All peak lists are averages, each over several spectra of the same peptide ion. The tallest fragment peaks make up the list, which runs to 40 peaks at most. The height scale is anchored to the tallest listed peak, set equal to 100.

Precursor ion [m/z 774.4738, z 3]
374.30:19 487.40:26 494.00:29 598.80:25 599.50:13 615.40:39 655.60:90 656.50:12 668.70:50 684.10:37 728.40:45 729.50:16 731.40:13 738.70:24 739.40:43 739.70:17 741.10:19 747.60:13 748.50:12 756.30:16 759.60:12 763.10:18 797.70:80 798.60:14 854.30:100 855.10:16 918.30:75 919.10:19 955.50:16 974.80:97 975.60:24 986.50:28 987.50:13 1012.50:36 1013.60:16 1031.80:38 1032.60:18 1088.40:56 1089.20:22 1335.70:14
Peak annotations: y3 +NLK = 374.30; y4 +L = 487.40; y5 +Q = 615.40; y6 +L = 728.40; y8 +NL = 955.50; y9 +G = 1012.50; y12 +PII = 1335.70; y12^2+ = 668.70; b10 = 986.50; b10^2+ = 494.00; b12^2+ +PI = 598.80; b13^2+ +I = 655.60; b14^2+ +G = 684.10; b15^2+ +N = 741.10; b16^2+ +L = 797.70; b17^2+ +L = 854.30; b18^2+ +Q = 918.30; b19^2+ +L = 974.80; b20^2+ +N = 1031.80; b21^2+ +L = 1088.40; y6 isotope = 729.50; b10 isotope = 987.50; y9 isotope = 1013.60
Ranking:
* GRLPPGPTPLPIIGNLLQLNLK [99%]
Cleavages seen: 11 of 21
Order not shown by the fragments: G1-L10, P11-I12

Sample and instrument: The sample was sourced from Rattus norvegicus. Fragment ions were generated by CID. Fragment masses are of low resolution, good to about 0.5 m/z.